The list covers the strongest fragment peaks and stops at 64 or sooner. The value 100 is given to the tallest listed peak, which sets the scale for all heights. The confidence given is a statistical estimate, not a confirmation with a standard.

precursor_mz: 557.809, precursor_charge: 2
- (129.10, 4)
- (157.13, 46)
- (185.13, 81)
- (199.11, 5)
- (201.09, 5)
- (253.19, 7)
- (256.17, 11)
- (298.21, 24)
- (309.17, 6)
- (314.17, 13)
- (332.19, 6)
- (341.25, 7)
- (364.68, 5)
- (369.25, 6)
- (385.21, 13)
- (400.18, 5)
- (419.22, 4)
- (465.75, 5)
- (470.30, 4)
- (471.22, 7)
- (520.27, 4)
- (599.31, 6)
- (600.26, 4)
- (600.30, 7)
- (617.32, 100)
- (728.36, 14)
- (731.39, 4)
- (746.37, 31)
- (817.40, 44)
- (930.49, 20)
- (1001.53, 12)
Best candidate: IALNIAGDAEK
How sure: 90%
PTMs: none | Molecular formula: C48H83N13O17 | From protein: Selenocysteine-specific elongation factor (selB, P14081) | Location: 237-247 | Organism: Escherichia coli | Neutral mass: 1113.603 Da
Matched peaks: y1-H2O (129.10), a2 (157.13), b2 (185.13), internal AE (201.09), b3 (298.21), y9++ (465.75), y8 (817.40), y9 (930.49), y10 (1001.53)

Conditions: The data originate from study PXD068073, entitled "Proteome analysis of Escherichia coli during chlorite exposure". Sampled organism(s): Escherichia coli. Proteins were proteolysed with trypsin. The mass spectrometer was Orbitrap Astral.